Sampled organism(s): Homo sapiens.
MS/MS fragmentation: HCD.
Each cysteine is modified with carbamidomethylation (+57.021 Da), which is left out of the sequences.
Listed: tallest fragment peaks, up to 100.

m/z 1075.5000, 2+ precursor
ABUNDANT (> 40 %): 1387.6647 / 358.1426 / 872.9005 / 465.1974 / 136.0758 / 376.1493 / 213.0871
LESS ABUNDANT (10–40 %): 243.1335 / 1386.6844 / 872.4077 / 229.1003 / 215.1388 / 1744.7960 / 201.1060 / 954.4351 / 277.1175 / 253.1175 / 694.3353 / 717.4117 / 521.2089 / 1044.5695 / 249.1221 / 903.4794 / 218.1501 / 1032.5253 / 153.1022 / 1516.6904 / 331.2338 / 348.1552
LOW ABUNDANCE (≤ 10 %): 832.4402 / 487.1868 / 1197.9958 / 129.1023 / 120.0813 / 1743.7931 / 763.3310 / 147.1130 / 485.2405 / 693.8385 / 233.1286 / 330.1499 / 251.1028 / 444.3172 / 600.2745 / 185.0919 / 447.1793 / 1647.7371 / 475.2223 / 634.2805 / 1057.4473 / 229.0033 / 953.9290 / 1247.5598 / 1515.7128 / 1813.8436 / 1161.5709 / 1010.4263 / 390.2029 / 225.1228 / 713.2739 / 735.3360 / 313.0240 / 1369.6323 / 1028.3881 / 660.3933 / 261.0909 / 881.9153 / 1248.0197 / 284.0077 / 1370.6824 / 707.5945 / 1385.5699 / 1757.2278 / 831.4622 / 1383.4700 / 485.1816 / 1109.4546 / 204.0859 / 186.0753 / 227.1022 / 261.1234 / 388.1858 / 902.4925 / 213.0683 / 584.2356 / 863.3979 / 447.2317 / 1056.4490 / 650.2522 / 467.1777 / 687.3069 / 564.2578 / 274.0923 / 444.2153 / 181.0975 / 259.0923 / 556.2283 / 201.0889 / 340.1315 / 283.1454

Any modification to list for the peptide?
Yes, deamidation on N12.

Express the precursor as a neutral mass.
Mass (neutral) 2148.985 Da, computed as (m/z − 1.00728) × 2.

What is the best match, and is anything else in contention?
ELYPMEPEEEAN(deam)GSEILAK - almost certain

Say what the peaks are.
129.1023 (y1-H2O); 136.0758 (Y immonium); 147.1130 (y1); 201.0889 (EA internal); 201.1060 (PM-CO internal); 215.1388 (a2); 218.1501 (y2); 225.1228 (b2-H2O); 227.1022 (EP internal); 229.1003 (PM internal); 233.1286 (YP-CO internal); 243.1335 (b2); 259.0923 (EE internal); 261.0909 (ME internal); 261.1234 (YP internal); 331.2338 (y3); 340.1315 (PME-H2O internal); 358.1426 (PME internal); 388.1858 (b3-H2O); 444.3172 (y4); 485.2405 (b4-H2O); 487.1868 (MEPE internal); 521.2089 (YPME internal); 556.2283 (PEEEA internal); 584.2356 (PMEPE internal); 634.2805 (b5); 660.3933 (y6); 694.3353 (y13²⁺); 717.4117 (y7); 735.3360 (a6); 763.3310 (b6); 832.4402 (y8); 872.9005 (y16²⁺); 903.4794 (y9); 954.4351 (y17²⁺); 1032.5253 (y10); 1161.5709 (y11); 1369.6323 (y13-H2O); 1387.6647 (y13); 1516.6904 (y14); 1647.7371 (y15); 1744.7960 (y16)

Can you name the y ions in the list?
y1, y2, y3, y4, y6, y7, y8, y9, y10, y11, y13, y14, y15, y16 and y17.

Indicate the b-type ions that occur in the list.
b2, b5 and b6.

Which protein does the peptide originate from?
Proenkephalin-A (PENK, P01210), residues 116 to 134.